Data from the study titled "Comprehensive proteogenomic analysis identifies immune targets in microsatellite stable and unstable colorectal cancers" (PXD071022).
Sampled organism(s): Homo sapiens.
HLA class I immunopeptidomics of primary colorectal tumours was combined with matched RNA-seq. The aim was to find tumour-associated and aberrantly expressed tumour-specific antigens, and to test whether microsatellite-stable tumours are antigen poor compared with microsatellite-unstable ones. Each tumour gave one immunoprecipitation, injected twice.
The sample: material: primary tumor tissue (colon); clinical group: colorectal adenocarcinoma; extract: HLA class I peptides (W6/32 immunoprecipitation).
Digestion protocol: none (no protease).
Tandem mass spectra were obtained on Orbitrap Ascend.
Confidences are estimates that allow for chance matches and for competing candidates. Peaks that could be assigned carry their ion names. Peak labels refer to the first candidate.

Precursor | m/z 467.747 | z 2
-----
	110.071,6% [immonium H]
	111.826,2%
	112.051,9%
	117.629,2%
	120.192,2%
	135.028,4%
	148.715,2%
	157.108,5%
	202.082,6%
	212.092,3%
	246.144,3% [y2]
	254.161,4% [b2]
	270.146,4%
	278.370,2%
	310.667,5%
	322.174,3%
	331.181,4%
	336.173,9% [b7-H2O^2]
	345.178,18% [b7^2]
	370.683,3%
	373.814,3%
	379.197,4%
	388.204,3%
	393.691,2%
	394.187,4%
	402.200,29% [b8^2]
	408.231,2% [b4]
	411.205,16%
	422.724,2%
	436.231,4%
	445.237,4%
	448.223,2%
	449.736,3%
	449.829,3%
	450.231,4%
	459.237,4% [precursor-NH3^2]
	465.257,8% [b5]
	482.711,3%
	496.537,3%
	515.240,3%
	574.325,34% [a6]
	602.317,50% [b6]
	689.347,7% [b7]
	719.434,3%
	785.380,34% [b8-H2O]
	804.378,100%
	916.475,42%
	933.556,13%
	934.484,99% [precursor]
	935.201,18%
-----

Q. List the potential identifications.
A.
* RPPGGHSNL [99%]

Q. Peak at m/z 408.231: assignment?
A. The signal at m/z 408.231 corresponds to b4, namely the first 4 residues (RPPG), charge 1+.

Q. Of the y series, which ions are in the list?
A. y2.